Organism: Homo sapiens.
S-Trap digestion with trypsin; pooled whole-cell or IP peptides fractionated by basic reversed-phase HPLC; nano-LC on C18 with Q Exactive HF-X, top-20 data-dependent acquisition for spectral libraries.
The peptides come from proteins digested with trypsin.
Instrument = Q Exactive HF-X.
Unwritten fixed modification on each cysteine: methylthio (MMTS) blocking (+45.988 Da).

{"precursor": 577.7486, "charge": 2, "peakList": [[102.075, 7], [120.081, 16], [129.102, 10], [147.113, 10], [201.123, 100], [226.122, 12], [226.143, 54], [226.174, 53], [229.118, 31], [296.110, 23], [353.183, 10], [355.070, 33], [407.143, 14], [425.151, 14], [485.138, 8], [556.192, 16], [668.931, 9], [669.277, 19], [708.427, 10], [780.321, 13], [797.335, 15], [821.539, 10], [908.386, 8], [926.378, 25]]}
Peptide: DLEQLMECK - 99%
Mods: only the fixed ones | Molecular formula: C46H79N11O17S3 | Precursor mass error: +0.8 ppm | Matched intensity: 53% | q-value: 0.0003 | Protein's organism: Homo sapiens
Labelled peaks: {"y1-H2O+": 129.102, "y1+": 147.113, "a2+": 201.123, "b2+": 229.118, "y2+": 296.110, "y3-H2O+": 407.143, "y3+": 425.151, "y4+": 556.192, "y5+": 669.277, "y6+": 797.335, "y7+": 926.378}